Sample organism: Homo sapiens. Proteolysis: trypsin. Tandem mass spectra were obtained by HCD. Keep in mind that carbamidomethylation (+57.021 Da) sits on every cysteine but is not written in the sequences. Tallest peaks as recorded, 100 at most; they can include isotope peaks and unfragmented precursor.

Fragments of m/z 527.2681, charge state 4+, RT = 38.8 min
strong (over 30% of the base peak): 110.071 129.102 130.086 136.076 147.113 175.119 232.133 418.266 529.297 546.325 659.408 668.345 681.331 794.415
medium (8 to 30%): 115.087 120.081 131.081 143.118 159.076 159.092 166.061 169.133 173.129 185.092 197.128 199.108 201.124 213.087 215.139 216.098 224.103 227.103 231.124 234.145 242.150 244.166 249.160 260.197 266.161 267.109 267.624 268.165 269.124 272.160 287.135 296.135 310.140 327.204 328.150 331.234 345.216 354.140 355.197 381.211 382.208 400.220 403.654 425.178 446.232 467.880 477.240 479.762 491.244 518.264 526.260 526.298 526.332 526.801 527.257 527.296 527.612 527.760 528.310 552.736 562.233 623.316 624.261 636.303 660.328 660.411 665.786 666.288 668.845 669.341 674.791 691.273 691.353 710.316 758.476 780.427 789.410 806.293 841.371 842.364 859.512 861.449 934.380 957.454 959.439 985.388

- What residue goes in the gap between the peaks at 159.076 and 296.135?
  The peaks are 137.059 apart, matching histidine (H) with residue mass 137.059.

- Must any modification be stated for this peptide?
  No, nothing to report.

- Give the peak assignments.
  147.113 y1 +K; 260.197 y2 +I; 331.234 y3 +A; 418.266 y4 +S; 546.325 y5 +Q; 659.408 y6 +L; 758.476 y7 +V; 159.076 b2 +AS; 296.135 b3 +H; 425.178 b4 +E; 562.233 b5 +H; 691.273 b6 +E; 403.654 b7^2 +D; 624.261 b11^2; 674.791 b12^2 +T; 129.102 y1-H2O; 130.086 y1-NH3; 201.124 y4-NH3^2; 529.297 y5-NH3; 665.786 b12-H2O^2; 131.081 a2; 269.124 int(QSA-H2O); 272.160 int(SAI); 287.135 int(QSA); 310.140 int(PET-H2O); 328.150 int(PET); 354.140 int(SHE); 400.220 int(LQSA); 110.071 imm. H; 660.411 y6 iso1; 666.288 b12-H2O^2 iso1

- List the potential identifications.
  ASHEHEDKSPETVLQSAIK
Certainty: 99%

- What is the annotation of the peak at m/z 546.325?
  You are looking at y5 at m/z 546.325, which corresponds to the last 5 residues (QSAIK), charge 1+.